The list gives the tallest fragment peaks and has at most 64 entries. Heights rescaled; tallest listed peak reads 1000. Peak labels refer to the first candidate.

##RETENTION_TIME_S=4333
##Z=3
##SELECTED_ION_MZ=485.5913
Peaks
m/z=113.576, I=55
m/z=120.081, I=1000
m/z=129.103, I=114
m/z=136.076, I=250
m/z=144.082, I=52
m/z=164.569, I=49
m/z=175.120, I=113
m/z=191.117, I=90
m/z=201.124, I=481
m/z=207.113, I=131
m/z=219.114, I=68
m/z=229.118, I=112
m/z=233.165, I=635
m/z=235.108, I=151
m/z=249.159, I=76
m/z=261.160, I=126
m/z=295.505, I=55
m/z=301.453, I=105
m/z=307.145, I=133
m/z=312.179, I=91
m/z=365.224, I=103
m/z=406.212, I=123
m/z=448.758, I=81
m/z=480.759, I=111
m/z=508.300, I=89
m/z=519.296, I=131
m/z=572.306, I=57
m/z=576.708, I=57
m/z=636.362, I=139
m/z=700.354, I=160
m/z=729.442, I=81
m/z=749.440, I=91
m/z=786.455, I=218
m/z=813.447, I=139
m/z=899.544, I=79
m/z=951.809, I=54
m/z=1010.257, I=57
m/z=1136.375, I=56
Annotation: 175.120 -> y1 +R, 312.179 -> y2 +H, 700.354 -> y5 +QM[Oxidation]L, 813.447 -> y6 +L, 480.759 -> y7^2+ +F, 261.160 -> b2 +FL, 508.300 -> y4-64, 636.362 -> y5-64, 749.440 -> y6-64, 448.758 -> y7-64^2+, 406.212 -> b3-18, 233.165 -> a2, 191.117 -> internal AF-28, 207.113 -> internal YA-28, 219.114 -> internal AF, 235.108 -> internal YA, 120.081 -> imm(F), 136.076 -> imm(Y)
Top hit: FLYAFLQM[Oxidation]LHR
ID confidence: 0.99
Modified residues: oxidation on M8; Monoisotopic mass: 1453.7540 Da; Mass error: -1.3 ppm; Source protein: Collagen alpha-6(VI) chain isoform X1 (LOC100535278, A0AC58H351); Position in protein: 2534-2544; Organism: Danio rerio; Residues the ladder does not order: F1-L2, Y3-A4, Q7-L9

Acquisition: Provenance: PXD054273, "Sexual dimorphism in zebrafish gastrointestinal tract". The sample under study is from Danio rerio. Sample details: material: gastrointestinal tract. Proteins were cut into peptides with trypsin. Data were collected with HCD fragmentation on Q Exactive HF.